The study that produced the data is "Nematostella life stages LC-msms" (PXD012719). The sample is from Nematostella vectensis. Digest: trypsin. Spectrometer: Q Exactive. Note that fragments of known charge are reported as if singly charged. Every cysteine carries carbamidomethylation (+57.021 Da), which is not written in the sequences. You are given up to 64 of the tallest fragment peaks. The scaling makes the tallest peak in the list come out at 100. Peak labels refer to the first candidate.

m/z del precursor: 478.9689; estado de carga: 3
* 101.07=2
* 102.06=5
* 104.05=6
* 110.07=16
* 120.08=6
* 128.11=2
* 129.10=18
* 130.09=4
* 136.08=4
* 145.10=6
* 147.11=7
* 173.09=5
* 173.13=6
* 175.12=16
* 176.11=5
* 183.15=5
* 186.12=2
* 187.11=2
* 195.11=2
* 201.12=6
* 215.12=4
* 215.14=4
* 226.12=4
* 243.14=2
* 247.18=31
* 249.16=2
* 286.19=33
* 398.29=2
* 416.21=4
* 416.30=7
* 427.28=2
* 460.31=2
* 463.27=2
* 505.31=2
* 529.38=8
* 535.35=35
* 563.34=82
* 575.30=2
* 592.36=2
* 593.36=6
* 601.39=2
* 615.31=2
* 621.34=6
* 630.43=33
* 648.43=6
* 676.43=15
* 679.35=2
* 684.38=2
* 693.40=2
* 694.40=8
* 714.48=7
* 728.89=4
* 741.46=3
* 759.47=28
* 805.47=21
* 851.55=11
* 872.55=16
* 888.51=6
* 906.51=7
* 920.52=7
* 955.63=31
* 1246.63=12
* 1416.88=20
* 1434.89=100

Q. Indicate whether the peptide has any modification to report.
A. No reportable modification.

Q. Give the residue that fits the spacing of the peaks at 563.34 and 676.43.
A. Difference 113.09, in line with leucine or isoleucine (L/I) (residue mass 113.08).

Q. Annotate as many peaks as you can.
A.
mz,ion
175.12,y1 +R
416.30,y3 +LK
529.38,y4 +L
630.43,y5 +T
759.47,y6 +E
872.55,y7 +L
505.31,y8 2+ +H
563.34,b5
676.43,b6 +L
805.47,b7 +E
906.51,b8 +T
286.19,y2-NH3
398.29,y3-H2O
741.46,y6-H2O
888.51,b8-H2O
535.35,a5
648.43,a6
1434.89,parent
215.14,int. TL
243.14,int. LE
102.06,Imm-E
110.07,Imm-H

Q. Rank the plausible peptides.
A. GRVIHLETLLKR 99%

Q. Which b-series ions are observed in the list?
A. b5, b6, b7 and b8.

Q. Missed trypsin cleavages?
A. It contains 2, located after R2 and K11.

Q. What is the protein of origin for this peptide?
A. Uncharacterized protein (NEMVEDRAFT_v1g243058, A7S5T2), residues 31 to 42 (not unique: other genes encoding it, 2).

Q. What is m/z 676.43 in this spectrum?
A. Ion b6 is the peak at m/z 676.43: the first 6 residues (GRVIHL), charge 1+.